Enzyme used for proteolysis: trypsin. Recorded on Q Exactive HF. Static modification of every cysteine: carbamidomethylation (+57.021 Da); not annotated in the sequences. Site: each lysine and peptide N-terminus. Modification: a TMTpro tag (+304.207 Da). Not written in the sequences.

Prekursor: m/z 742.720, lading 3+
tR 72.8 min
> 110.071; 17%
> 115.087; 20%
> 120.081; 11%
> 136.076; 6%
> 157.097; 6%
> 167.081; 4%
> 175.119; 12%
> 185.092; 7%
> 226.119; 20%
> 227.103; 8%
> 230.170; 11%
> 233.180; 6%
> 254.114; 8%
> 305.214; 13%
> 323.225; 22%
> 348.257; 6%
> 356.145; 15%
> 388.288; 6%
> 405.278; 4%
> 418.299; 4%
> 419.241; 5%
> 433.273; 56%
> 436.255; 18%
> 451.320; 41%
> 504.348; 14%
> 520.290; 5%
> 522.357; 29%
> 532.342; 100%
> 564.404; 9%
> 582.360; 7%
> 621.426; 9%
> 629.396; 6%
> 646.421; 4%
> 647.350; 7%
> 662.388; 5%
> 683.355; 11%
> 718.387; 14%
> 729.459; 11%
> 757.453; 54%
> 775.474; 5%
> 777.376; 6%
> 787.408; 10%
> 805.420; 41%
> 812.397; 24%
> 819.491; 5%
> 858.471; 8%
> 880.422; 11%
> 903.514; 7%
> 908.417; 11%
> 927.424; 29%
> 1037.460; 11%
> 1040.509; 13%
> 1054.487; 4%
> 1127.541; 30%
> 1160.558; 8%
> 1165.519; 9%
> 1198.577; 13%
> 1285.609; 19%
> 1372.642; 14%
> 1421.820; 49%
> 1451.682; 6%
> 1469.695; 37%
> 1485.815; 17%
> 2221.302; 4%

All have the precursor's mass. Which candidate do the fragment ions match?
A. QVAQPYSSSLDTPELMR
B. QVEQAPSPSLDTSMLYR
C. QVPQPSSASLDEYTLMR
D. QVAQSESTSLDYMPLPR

C, peptide QVPQPSSASLDEYTLMR. A count of matched b and y ions gives 5 for A, 3 for B, 16 for C and 4 for D.

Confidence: 99%
Matched peaks: 175.119: y1, 419.241: y3, 520.290: y4, 683.355: y5, 812.397: y6, 927.424: y7, 1040.509: y8, 1127.541: y9, 1198.577: y10, 1285.609: y11, 1372.642: y12, 1469.695: y13, 433.273: b1, 532.342: b2, 629.396: b3, 757.453: b4, 1451.682: y13-H2O, 405.278: a1, 504.348: a2, 729.459: a4, 157.097: internal PS-CO, 167.081: internal PS-H2O, 185.092: internal PS, 226.119: internal PQ, 136.076: imm Y, 305.214: intact tag